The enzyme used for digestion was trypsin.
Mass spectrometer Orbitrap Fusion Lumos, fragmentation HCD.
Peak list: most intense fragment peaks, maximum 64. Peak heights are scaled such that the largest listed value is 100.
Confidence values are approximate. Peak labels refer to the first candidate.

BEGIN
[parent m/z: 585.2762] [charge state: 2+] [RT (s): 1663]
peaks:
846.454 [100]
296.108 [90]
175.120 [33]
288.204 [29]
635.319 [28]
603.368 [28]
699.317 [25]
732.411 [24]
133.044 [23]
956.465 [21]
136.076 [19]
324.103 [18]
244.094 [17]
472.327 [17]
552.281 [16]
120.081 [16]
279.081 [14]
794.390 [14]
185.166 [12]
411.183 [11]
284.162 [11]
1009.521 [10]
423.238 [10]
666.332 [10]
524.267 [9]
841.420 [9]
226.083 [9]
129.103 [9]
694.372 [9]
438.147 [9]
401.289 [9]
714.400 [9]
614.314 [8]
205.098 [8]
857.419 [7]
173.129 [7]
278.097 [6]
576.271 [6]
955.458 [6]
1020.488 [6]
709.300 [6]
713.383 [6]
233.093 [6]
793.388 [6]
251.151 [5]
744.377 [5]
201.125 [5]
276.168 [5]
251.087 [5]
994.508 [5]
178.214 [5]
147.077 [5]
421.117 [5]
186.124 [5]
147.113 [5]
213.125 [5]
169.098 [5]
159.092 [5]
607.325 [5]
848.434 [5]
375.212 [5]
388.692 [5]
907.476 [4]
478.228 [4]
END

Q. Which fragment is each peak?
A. 175.120 y1 +R, 288.204 y2 +I, 401.289 y3 +L, 472.327 y4 +A, 603.368 y5 +M, 732.411 y6 +E, 846.454 y7 +N, 1009.521 y8 +Y, 324.103 b2 +C[Carbamidomethyl]Y, 438.147 b3 +N, 714.400 y6-H2O, 421.117 b3-NH3, 133.044 a1, 296.108 a2, 576.271 precursor-H2O^2+, 226.083 internal NE-H2O, 244.094 internal NE, 136.076 Imm-Y

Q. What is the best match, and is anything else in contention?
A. C[Carbamidomethyl]YNEMALIR
Estimated confidence: 99%

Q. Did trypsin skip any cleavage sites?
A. None present.

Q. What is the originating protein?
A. (E3-independent) E2 ubiquitin-conjugating enzyme (UBE2O, Q9C0C9), residues 1099 to 1107.

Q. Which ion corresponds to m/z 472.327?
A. The identity of the m/z 472.327 peak is y4: the last 4 residues (ALIR), charge 1+.

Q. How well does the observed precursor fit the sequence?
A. Calculated m/z 585.2757 implies an error of +0.8 ppm.